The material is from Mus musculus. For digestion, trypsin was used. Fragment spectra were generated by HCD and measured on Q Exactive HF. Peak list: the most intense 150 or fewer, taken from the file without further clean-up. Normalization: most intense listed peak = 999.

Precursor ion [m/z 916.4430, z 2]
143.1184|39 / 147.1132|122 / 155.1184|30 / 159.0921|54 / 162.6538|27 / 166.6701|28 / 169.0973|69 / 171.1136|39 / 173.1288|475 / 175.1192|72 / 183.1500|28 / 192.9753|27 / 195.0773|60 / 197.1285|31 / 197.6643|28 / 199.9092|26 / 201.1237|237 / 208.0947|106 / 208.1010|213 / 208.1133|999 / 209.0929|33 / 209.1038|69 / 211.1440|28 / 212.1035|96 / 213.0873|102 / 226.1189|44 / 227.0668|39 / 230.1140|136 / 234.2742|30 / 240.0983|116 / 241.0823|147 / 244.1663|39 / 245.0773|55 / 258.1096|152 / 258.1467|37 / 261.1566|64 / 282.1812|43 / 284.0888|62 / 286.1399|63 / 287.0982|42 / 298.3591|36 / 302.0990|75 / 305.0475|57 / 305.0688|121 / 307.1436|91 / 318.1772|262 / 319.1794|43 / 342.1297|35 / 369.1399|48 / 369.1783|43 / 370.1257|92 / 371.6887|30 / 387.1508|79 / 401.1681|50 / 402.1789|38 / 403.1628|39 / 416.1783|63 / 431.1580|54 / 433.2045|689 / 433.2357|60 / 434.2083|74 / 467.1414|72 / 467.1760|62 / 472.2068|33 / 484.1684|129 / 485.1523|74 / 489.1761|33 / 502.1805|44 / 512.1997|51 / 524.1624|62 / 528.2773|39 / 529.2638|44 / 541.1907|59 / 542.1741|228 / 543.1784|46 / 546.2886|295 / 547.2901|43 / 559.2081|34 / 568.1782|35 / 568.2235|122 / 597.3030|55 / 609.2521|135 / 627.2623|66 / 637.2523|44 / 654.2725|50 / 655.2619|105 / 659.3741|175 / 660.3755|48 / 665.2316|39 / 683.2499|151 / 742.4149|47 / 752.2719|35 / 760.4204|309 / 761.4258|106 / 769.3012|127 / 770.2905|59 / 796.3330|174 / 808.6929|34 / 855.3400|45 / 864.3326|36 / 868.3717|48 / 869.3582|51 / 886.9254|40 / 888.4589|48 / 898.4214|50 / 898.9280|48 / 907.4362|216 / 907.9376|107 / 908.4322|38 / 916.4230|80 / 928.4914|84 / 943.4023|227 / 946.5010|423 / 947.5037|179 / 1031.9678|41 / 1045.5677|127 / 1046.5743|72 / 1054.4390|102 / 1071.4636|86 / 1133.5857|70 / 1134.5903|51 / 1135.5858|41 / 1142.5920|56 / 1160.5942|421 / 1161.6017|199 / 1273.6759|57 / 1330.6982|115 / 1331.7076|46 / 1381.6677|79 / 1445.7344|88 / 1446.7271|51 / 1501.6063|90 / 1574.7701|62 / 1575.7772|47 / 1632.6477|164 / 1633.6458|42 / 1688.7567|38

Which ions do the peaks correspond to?
mz,ion
147.1132,y1 +K
261.1566,y2 +N
318.1772,y3 +G
433.2045,y4 +N(+0.98)
546.2886,y5 +L
659.3741,y6 +L
760.4204,y7 +T
946.5010,y8 +W
1045.5677,y9 +V
1160.5942,y10 +D
1273.6759,y11 +I
1330.6982,y12 +G
1445.7344,y13 +D
1574.7701,y14 +E
258.1096,b2 +QE
387.1508,b3 +E
502.1805,b4 +D
416.1783,y4-NH3
529.2638,y5-NH3
742.4149,y7-H2O
928.4914,y8-H2O
1142.5920,y10-H2O
240.0983,b2-H2O
241.0823,b2-NH3
369.1399,b3-H2O
370.1257,b3-NH3
484.1684,b4-H2O
485.1523,b4-NH3
541.1907,b5-H2O
542.1741,b5-NH3
654.2725,b6-H2O
655.2619,b6-NH3
769.3012,b7-H2O
770.2905,b7-NH3
868.3717,b8-H2O
869.3582,b8-NH3
1054.4390,b9-H2O
1381.6677,b12-H2O
230.1140,a2
907.4362,prec-H2O 2+
143.1184,internal-GI-CO
171.1136,internal-GI
227.0668,internal-ED-H2O
245.0773,internal-ED
284.0888,internal-EDG-H2O
286.1399,internal-DGI
287.0982,internal-N(+0.98)GN
302.0990,internal-EDG
401.1681,internal-DGID
159.0921,imm W
319.1794,y3 M+1
434.2083,y4 M+1
543.1784,b5-NH3 M+1
547.2901,y5 M+1
660.3755,y6 M+1
761.4258,y7 M+1
907.9376,prec-H2O 2+ M+1
908.4322,prec-H2O 2+ M+2
947.5037,y8 M+1
1046.5743,y9 M+1
1161.6017,y10 M+1
1331.7076,y12 M+1
1446.7271,y13 M+1
1575.7772,y14 M+1

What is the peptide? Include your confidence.
QEEDGIDVWTLLN(+0.98)GNK
Match probability: 0.99

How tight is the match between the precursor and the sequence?
Taking 916.4391 as the calculated m/z, the error equals +4.3 ppm.